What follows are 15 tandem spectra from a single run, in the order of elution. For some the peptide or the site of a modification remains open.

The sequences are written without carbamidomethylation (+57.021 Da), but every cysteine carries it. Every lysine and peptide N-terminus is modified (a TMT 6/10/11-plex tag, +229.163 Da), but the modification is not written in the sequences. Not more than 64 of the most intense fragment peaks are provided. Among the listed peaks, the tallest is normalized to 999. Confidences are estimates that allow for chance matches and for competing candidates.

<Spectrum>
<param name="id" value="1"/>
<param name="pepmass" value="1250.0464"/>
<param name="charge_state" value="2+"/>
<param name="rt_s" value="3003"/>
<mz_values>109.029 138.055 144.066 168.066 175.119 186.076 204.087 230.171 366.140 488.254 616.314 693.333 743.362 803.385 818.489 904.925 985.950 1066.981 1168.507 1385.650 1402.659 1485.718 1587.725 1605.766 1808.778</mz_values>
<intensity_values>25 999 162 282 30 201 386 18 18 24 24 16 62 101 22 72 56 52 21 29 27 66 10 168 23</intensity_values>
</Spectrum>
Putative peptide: EEQFN[Glycan:HexNAc3Hex3]STYR at M+1 90%
Chemical formula: C100[13C]4H161N18[15N]O51
Intensity explained: 91%
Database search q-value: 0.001
Marked peaks: 138.055 HexNAc fragment; 144.066 HexNAc fragment; 168.066 HexNAc-2H2O; 175.119 y1; 186.076 HexNAc-H2O; 204.087 HexNAc; 230.171 cleaved tag; 366.140 HexHexNAc; 488.254 b2; 616.314 b3; 803.385 Y1++; 904.925 Y2++; 985.950 Y3++; 1066.981 Y4++; 1402.659 Y0; 1605.766 Y1

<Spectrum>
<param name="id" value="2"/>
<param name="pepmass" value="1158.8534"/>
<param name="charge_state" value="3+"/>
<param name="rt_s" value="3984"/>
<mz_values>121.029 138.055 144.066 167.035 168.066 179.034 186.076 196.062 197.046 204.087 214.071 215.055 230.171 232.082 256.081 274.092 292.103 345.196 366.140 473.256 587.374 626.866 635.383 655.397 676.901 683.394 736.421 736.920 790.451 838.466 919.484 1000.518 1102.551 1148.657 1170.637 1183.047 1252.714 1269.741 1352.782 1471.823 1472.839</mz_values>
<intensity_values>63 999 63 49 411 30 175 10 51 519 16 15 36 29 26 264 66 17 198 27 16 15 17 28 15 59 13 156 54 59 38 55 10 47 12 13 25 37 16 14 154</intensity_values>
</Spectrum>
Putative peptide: DQPIPN[Glycan:HexNAc4Hex5NeuAc2]K 90%
Chemical formula: C135[13C]8H234N18[15N]2O77
Intensity explained: 87%
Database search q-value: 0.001
Protein's organism: Felis catus
Marked peaks: 138.055 HexNAc fragment; 144.066 HexNAc fragment; 168.066 HexNAc-2H2O; 186.076 HexNAc-H2O; 204.087 HexNAc; 230.171 cleaved tag; 274.092 NeuAc-H2O; 292.103 NeuAc; 345.196 b1; 366.140 HexHexNAc; 473.256 b2; 587.374 y3; 635.383 Y0++; 655.397 a4; 683.394 b4; 736.920 Y1++; 838.466 Y2++; 919.484 Y3++; 1000.518 Y4++; 1269.741 Y0; 1472.839 Y1

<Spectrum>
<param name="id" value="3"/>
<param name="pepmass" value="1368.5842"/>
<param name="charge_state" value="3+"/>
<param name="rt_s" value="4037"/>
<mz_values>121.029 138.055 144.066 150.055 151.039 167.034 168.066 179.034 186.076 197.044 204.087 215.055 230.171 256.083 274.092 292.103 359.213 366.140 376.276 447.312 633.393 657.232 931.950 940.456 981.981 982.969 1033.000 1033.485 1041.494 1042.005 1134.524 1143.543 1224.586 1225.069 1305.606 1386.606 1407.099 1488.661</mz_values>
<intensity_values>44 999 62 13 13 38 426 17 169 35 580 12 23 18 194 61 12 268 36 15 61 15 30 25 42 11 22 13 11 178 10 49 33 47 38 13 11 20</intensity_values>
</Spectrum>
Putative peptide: ENTGGNNSEDWAK, glycosylated (about 2223 Da of glycan, composition uncertain), taking the precursor as the M+1 isotope peak 90%
Marked peaks: 138.055 HexNAc fragment; 144.066 HexNAc fragment; 168.066 HexNAc-2H2O; 186.076 HexNAc-H2O; 204.087 HexNAc; 230.171 cleaved tag; 359.213 b1; 366.140 HexHexNAc; 376.276 y1; 447.312 y2; 633.393 y3; 940.456 Y0++; 1042.005 Y1++; 1143.543 Y2++; 1224.586 Y3++; 1305.606 Y4++; 1386.606 Y5++

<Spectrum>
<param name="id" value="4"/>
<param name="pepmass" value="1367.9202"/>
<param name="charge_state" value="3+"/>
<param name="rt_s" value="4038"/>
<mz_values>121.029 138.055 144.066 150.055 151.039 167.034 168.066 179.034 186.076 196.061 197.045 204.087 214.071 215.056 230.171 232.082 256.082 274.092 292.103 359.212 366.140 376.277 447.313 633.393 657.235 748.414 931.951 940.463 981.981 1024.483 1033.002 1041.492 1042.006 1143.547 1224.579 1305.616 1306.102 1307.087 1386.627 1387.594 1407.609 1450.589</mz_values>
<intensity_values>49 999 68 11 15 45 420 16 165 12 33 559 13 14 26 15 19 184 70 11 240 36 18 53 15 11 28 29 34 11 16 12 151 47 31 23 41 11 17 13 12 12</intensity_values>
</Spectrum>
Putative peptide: ENTGGNNSEDWAK with an N-glycan of about 2222 Da, composition not settled 90%
Marked peaks: 138.055 HexNAc fragment; 144.066 HexNAc fragment; 168.066 HexNAc-2H2O; 186.076 HexNAc-H2O; 204.087 HexNAc; 230.171 cleaved tag; 274.092 NeuAc-H2O; 292.103 NeuAc; 359.212 b1; 366.140 HexHexNAc; 376.277 y1; 447.313 y2; 633.393 y3; 657.235 HexHexNAcNeuAc; 748.414 y4; 940.463 Y0++; 1042.006 Y1++; 1143.547 Y2++; 1224.579 Y3++; 1305.616 Y4++; 1386.627 Y5++

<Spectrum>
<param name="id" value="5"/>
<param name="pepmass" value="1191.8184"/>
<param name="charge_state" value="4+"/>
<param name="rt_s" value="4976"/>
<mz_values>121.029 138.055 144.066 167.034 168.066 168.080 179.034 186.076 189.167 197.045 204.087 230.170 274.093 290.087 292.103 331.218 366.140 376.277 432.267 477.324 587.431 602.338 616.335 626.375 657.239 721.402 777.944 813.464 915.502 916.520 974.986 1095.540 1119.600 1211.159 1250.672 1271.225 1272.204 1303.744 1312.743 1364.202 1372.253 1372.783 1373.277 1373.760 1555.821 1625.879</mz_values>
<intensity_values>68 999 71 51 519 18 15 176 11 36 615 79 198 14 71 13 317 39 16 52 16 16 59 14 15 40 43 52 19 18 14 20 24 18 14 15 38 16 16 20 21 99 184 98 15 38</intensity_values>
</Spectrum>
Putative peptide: KVCPQCPLLAPLNDTK, glycosylated (about 2223 Da of glycan, composition uncertain) 90%
Marked peaks: 138.055 HexNAc fragment; 144.066 HexNAc fragment; 168.066 HexNAc-2H2O; 186.076 HexNAc-H2O; 204.087 HexNAc; 230.170 cleaved tag; 366.140 HexHexNAc; 376.277 y1; 477.324 y2; 587.431 b1; 616.335 b6++; 721.402 b8++; 777.944 b9++; 813.464 b10++; 915.502 Y1+++; 916.520 y6; 1271.225 Y0++; 1372.783 Y1++; 1373.277 Y1++ 13C

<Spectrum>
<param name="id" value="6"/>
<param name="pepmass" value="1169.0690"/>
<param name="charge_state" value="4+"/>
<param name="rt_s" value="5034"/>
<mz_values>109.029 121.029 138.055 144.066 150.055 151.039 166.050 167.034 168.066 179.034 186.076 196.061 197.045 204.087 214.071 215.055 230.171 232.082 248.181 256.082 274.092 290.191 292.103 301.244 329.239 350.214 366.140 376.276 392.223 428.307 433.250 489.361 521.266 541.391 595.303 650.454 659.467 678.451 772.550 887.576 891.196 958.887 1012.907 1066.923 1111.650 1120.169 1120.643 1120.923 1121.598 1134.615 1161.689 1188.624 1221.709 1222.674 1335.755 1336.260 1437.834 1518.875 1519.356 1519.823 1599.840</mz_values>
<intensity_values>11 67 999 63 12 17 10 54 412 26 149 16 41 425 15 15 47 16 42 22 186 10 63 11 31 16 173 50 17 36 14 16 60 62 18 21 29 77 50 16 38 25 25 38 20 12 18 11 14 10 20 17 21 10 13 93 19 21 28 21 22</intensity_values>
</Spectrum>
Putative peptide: VVLHPNYSNVDIGLIK with an N-glycan of about 2434 Da, composition not settled 90%
Marked peaks: 138.055 HexNAc fragment; 144.066 HexNAc fragment; 168.066 HexNAc-2H2O; 186.076 HexNAc-H2O; 204.087 HexNAc; 230.171 cleaved tag; 274.092 NeuAc-H2O; 292.103 NeuAc; 301.244 a1; 329.239 b1; 366.140 HexHexNAc; 376.276 y1; 428.307 b2; 489.361 y2; 541.391 b3; 650.454 a4; 659.467 y4; 678.451 b4; 772.550 y5; 887.576 y6; 1120.169 Y0++; 1221.709 Y1++

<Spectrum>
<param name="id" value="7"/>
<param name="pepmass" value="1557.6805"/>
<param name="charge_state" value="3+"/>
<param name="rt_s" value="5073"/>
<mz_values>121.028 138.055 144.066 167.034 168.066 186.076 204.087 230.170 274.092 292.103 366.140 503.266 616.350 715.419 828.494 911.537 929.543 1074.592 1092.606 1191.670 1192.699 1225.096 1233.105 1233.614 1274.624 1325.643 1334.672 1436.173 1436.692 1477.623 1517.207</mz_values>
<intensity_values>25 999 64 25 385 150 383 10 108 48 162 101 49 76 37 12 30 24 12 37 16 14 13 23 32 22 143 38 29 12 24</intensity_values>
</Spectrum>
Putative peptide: SADLVLTYVGPQHVGN[Glycan:HexNAc4Hex5NeuAc2]YSCR at M+1 90%
Chemical formula: C189[13C]4H306N35[15N]O94S
Intensity explained: 93%
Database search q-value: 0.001
Protein's organism: Felis catus
Marked peaks: 138.055 HexNAc fragment; 144.066 HexNAc fragment; 168.066 HexNAc-2H2O; 186.076 HexNAc-H2O; 204.087 HexNAc; 230.170 cleaved tag; 274.092 NeuAc-H2O; 292.103 NeuAc; 366.140 HexHexNAc; 503.266 b3; 616.350 b4; 715.419 b5; 828.494 b6; 911.537 b7-H2O; 929.543 b7; 1074.592 b8-H2O; 1092.606 b8; 1191.670 b9; 1233.105 Y0++; 1233.614 Y0++ 13C; 1334.672 Y1++; 1517.207 Y3++

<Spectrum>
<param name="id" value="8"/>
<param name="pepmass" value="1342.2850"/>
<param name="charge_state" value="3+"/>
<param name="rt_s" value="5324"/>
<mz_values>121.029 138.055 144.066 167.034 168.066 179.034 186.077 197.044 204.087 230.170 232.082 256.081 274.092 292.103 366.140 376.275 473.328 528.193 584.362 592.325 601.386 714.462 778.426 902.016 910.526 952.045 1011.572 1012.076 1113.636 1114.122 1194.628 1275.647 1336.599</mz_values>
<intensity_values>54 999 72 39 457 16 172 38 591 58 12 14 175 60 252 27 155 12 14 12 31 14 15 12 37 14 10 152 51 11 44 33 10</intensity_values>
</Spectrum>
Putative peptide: FQSSVN[Glycan:HexNAc4Hex5NeuAc2]LTIQPK 90%
Chemical formula: C161[13C]8H276N24[15N]2O84
Intensity explained: 92%
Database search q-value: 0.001
Protein's organism: Felis catus
Marked peaks: 138.055 HexNAc fragment; 144.066 HexNAc fragment; 168.066 HexNAc-2H2O; 186.077 HexNAc-H2O; 204.087 HexNAc; 230.170 cleaved tag; 274.092 NeuAc-H2O; 292.103 NeuAc; 366.140 HexHexNAc; 376.275 y1; 473.328 y2; 528.193 Hex2HexNAc; 584.362 y3-NH3; 592.325 b3; 601.386 y3; 714.462 y4; 778.426 b5; 910.526 Y0++; 1012.076 Y1++; 1194.628 Y3++; 1275.647 Y4++

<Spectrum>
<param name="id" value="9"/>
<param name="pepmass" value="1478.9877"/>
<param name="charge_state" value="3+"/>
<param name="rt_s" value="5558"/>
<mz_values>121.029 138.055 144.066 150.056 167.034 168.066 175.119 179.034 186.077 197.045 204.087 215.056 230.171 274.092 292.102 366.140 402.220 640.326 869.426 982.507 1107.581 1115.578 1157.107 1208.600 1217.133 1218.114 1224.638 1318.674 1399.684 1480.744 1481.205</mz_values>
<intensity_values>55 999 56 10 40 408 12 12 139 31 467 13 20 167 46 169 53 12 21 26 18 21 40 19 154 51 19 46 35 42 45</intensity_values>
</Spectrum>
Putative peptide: GDTHTQILEGLGFN[Glycan:HexNAc4Hex5NeuAc2]LTER 90%
Chemical formula: C178[13C]4H293N32[15N]O93
Intensity explained: 90%
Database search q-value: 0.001
Protein's organism: Felis catus
Marked peaks: 138.055 HexNAc fragment; 144.066 HexNAc fragment; 168.066 HexNAc-2H2O; 175.119 y1; 186.077 HexNAc-H2O; 204.087 HexNAc; 230.171 cleaved tag; 274.092 NeuAc-H2O; 292.102 NeuAc; 366.140 HexHexNAc; 402.220 b2; 640.326 b4; 869.426 b6; 982.507 b7; 1115.578 Y0++; 1217.133 Y1++; 1224.638 b9; 1318.674 Y2++; 1399.684 Y3++; 1480.744 Y4++

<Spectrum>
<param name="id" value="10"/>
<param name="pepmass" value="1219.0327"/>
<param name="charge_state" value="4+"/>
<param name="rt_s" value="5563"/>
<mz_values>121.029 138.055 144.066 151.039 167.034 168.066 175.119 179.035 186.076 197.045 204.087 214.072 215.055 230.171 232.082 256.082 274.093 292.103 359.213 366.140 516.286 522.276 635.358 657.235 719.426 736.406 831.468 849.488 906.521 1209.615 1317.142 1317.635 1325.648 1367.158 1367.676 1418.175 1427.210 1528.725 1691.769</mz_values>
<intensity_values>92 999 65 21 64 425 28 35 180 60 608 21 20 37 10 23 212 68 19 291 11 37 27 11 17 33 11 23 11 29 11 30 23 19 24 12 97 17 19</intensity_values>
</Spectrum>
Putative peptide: EYLTIGNQCVYNSSYLNVQR, glycosylated (about 2223 Da of glycan, composition uncertain) 90%
Marked peaks: 138.055 HexNAc fragment; 144.066 HexNAc fragment; 168.066 HexNAc-2H2O; 175.119 y1; 186.076 HexNAc-H2O; 204.087 HexNAc; 230.171 cleaved tag; 359.213 b1; 366.140 HexHexNAc; 516.286 y4; 522.276 b2; 635.358 b3; 736.406 b4; 831.468 b5-H2O; 849.488 b5; 906.521 b6; 1325.648 y11-NH3; 1427.210 Y1++; 1528.725 Y2++

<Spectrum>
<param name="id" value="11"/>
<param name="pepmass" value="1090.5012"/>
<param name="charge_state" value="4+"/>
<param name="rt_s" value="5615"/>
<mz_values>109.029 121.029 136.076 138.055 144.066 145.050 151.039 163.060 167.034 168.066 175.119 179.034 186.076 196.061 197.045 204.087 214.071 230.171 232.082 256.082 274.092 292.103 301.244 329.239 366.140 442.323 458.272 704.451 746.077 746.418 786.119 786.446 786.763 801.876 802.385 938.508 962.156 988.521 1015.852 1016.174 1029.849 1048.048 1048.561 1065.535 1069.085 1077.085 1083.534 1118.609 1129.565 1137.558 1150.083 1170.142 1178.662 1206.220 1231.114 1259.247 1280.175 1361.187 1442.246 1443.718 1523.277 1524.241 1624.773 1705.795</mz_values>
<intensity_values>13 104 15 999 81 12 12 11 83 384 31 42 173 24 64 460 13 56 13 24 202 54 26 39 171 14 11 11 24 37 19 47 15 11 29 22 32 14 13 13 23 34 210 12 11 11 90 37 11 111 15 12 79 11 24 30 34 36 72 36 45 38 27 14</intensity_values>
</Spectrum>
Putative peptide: VLYVLAYN[Glycan:HexNAc4Hex5NeuAc2]CTLRPVSR at M+1 90%
Chemical formula: C179[13C]4H298N31[15N]O86S
Intensity explained: 64%
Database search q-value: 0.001
Protein's organism: Felis catus
Marked peaks: 136.076 imm(Y); 138.055 HexNAc fragment; 144.066 HexNAc fragment; 168.066 HexNAc-2H2O; 175.119 y1; 186.076 HexNAc-H2O; 204.087 HexNAc; 230.171 cleaved tag; 274.092 NeuAc-H2O; 292.103 NeuAc; 301.244 a1; 329.239 b1; 366.140 HexHexNAc; 442.323 b2; 458.272 y4; 704.451 b4; 1015.852 Y5+++; 1442.246 Y4++; 1523.277 Y5++

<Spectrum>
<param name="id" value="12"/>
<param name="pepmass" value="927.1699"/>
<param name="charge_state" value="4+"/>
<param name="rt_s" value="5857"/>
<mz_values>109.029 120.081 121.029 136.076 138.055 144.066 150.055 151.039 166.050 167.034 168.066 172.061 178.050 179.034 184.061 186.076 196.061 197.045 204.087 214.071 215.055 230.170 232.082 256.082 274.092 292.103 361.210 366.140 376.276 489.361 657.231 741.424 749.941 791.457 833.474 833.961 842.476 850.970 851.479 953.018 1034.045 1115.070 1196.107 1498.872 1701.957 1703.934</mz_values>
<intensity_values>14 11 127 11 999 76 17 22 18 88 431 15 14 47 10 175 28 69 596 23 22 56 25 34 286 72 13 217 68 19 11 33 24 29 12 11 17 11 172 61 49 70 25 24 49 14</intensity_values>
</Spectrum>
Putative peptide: MFN[Glycan:HexNAc4Hex5NeuAc2]TSSLLK at M+2 90%
Chemical formula: C146[13C]8H253N19[15N]2O79S
Intensity explained: 83%
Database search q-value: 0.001
Protein's organism: Felis catus
Marked peaks: 120.081 imm(F); 138.055 HexNAc fragment; 144.066 HexNAc fragment; 168.066 HexNAc-2H2O; 186.076 HexNAc-H2O; 204.087 HexNAc; 230.170 cleaved tag; 274.092 NeuAc-H2O; 292.103 NeuAc; 361.210 b1; 366.140 HexHexNAc; 376.276 y1; 489.361 y2; 657.231 HexHexNAcNeuAc; 749.941 Y0++; 851.479 Y1++; 953.018 Y2++; 1034.045 Y3++; 1115.070 Y4++; 1196.107 Y5++; 1498.872 Y0; 1701.957 Y1

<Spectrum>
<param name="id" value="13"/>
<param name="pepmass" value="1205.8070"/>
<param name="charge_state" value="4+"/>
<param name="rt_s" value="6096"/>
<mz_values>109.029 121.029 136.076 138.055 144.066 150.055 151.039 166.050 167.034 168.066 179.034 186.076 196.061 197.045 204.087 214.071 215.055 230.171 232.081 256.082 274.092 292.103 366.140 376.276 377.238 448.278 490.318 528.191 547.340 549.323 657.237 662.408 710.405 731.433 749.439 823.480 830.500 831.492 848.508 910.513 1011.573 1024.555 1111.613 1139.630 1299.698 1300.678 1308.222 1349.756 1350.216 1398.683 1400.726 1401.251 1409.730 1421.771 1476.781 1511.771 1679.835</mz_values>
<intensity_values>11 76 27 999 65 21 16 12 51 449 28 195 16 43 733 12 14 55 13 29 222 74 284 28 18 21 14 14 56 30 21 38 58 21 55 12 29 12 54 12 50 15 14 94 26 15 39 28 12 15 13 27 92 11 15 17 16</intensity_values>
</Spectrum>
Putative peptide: unidentified

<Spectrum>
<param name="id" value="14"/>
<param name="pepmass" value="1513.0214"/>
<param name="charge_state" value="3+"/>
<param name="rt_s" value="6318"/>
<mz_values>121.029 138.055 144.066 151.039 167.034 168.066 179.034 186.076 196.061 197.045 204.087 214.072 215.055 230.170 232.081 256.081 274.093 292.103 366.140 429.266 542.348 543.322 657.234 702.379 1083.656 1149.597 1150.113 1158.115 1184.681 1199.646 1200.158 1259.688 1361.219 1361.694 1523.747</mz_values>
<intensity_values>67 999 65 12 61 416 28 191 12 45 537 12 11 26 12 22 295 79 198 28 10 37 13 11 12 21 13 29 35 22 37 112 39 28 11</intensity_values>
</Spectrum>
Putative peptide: AGALCLSNDTGLGLSLPASLR plus an N-glycan near 2222 Da; its composition is open 90%
Marked peaks: 138.055 HexNAc fragment; 144.066 HexNAc fragment; 168.066 HexNAc-2H2O; 186.076 HexNAc-H2O; 204.087 HexNAc; 230.170 cleaved tag; 274.093 NeuAc-H2O; 292.103 NeuAc; 366.140 HexHexNAc; 429.266 b3; 542.348 b4; 543.322 y5; 657.234 HexHexNAcNeuAc; 702.379 b5; 1083.656 y11; 1158.115 Y0++; 1184.681 y12; 1259.688 Y1++; 1361.219 Y2++

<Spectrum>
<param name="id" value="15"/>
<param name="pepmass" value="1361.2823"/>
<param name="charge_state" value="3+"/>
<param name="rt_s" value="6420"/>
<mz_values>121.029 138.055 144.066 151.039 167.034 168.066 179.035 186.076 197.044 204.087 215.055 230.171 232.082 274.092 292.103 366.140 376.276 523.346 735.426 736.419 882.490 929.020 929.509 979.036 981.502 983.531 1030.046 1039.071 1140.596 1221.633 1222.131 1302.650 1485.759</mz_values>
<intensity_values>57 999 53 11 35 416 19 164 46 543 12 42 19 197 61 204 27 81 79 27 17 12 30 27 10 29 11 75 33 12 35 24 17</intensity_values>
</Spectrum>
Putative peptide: NYTGIITFPDFK, glycosylated (about 2206 Da of glycan, composition uncertain), taking the precursor as the M+2 isotope peak 90%
Marked peaks: 138.055 HexNAc fragment; 144.066 HexNAc fragment; 168.066 HexNAc-2H2O; 186.076 HexNAc-H2O; 204.087 HexNAc; 230.171 cleaved tag; 274.092 NeuAc-H2O; 292.103 NeuAc; 366.140 HexHexNAc; 376.276 y1; 523.346 y2; 735.426 y4; 882.490 y5; 983.531 y6; 1039.071 Y1++; 1221.633 Y3++; 1302.650 Y4++

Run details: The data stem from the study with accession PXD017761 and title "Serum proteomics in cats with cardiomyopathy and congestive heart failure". In terms of species, the sample is from Felis catus. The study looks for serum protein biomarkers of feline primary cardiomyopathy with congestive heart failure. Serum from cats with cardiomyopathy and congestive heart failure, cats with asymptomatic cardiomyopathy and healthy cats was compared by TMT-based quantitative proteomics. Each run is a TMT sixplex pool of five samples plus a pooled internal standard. Experimental condition: material: serum. Digestion protease: trypsin. Spectra were acquired on Q Exactive.